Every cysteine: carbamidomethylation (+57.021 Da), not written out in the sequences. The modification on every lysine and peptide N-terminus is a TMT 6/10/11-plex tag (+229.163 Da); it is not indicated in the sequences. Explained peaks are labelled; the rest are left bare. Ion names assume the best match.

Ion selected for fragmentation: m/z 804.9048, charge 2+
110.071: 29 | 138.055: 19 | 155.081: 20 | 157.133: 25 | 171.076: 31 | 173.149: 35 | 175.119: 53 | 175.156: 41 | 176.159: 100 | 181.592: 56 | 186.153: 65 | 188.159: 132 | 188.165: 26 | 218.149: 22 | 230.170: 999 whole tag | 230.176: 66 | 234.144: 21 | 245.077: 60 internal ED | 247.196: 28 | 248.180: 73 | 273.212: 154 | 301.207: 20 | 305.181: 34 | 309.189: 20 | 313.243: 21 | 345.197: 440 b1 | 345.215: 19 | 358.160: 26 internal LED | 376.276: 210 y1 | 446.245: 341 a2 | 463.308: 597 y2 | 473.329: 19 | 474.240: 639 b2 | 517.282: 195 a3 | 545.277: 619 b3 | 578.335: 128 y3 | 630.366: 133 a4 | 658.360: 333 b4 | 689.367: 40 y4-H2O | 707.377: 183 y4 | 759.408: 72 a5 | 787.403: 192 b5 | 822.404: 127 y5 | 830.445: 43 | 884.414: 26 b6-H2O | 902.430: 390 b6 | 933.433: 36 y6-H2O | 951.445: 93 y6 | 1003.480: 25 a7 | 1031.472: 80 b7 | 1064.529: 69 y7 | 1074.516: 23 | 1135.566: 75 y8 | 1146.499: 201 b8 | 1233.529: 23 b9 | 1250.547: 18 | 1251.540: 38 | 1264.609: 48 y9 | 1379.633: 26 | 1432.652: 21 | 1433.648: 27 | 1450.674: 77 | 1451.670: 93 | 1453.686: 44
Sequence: DEALEDEDSK
Match probability: 99%
Modified residues: only the fixed ones
Calculated mass: 1607.7932 Da
Matched intensity: 81%
Bond coverage: 9 of 9
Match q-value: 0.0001
Order not fixed by the main ion series: none

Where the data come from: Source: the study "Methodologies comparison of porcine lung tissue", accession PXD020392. The sample was obtained from Sus scrofa domesticus. Sample conditions: material: lung tissue; tmt mix: control and hydrogen sulfide inhalation lung samples; fraction: fraction 4. Peptides were produced with trypsin as the protease. Tandem mass spectra were obtained on Orbitrap Fusion Lumos by means of HCD fragmentation.